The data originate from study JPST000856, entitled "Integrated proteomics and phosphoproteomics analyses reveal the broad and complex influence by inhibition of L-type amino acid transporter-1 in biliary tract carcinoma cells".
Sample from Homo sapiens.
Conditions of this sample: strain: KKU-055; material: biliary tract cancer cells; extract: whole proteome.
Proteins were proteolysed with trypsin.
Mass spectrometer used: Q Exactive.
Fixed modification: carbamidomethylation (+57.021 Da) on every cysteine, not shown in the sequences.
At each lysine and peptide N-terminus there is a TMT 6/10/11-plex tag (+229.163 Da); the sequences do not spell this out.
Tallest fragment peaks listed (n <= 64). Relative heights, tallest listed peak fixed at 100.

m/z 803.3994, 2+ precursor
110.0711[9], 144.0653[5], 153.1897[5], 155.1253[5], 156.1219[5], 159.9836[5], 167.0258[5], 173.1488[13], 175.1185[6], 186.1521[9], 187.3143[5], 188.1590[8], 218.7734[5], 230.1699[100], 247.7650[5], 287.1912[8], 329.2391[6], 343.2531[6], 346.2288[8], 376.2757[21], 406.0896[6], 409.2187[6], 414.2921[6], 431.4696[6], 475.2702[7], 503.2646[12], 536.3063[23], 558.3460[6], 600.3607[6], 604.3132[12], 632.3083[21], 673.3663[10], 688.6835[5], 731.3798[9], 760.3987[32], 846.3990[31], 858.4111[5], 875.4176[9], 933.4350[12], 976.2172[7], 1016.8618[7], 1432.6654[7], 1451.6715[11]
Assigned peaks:
- 376.2757: y1+ +K
- 536.3063: y2+ +C
- 673.3663: y3+ +H
- 760.3987: y4+ +S
- 875.4176: y5+ +D
- 287.1912: b1+ +G
- 503.2646: b3+ +SE
- 632.3083: b4+ +E
- 731.3798: b5+ +V
- 846.3990: b6+ +D
- 933.4350: b7+ +S
- 346.2288: a2+
- 475.2702: a3+
- 604.3132: a4+
- 110.0711: immonium H
- 230.1699: whole tag
Top candidate: GSEEVDSHCK, probability 0.99
Modified residues: only the fixed ones; Chemical formula: C60[13C]8H110N16[15N]2O24S; Calculated mass: 1604.7870 Da; Precursor error: -1.7 ppm; Backbone bonds with an ion: 8 of 9; Protein: Ribosomal biogenesis protein LAS1L (LAS1L, Q9Y4W2); Protein's organism: Homo sapiens; Measured neutral mass: 1604.784 Da